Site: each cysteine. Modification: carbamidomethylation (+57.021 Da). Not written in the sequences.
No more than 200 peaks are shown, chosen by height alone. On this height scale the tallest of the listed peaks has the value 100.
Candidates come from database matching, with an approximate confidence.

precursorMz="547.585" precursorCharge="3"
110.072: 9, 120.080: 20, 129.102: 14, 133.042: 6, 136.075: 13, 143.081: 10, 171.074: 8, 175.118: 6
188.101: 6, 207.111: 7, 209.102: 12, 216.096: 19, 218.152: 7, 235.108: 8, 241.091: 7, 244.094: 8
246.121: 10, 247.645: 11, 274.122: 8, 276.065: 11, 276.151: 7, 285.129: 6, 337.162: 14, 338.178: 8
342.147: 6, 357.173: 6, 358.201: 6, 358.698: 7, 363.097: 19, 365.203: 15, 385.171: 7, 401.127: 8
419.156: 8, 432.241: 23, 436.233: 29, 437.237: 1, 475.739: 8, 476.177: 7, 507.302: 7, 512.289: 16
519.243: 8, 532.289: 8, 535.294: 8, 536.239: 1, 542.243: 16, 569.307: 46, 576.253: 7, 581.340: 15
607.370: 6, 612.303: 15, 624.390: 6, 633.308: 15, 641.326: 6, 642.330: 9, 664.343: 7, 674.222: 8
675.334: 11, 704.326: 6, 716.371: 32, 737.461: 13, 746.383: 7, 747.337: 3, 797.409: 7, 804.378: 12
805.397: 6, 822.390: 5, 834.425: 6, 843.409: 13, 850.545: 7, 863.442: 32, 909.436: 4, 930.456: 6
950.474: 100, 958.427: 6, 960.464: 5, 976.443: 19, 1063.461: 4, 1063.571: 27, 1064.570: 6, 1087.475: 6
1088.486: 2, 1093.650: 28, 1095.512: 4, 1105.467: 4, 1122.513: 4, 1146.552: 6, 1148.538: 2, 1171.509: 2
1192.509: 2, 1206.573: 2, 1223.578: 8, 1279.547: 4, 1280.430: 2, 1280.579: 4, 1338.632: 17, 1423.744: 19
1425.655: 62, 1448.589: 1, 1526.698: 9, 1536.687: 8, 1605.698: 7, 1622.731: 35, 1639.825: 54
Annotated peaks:
276.151,y2+
432.241,y4+
569.307,y5+
716.371,y6+
863.442,y7+
950.474,y8+
475.739,y8++
1063.571,y9+
532.289,y9++
1223.578,y10+
612.303,y10++
1338.632,y11+
1425.655,y12+
1526.698,y13+
216.096,b2+
129.102,y1-H2O+
358.201,y3-NH3+
1206.573,y10-NH3+
704.326,y12-H2O++
401.127,b4-NH3+
188.101,a2+
363.097,int(SDC)
110.072,imm(H)
120.080,imm(F)
133.042,imm(C(cam))
1064.570,y9+ iso1
Interpretation: NTSDCISFFHGVEK
How sure: secure, 99%
PTMs: only the fixed ones | Chemical formula: C71H105N19O24S | Calculated mass: 1639.7301 Da | Explained intensity: 42% | Bonds covered: 11 of 13 | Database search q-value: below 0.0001

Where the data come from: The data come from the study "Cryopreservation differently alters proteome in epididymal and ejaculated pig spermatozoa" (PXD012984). The sample derives from Sus scrofa domesticus. Recorded for this sample: material: spermatozoa. Peptides were generated by digestion with trypsin. Instrument for these spectra: TripleTOF 5600.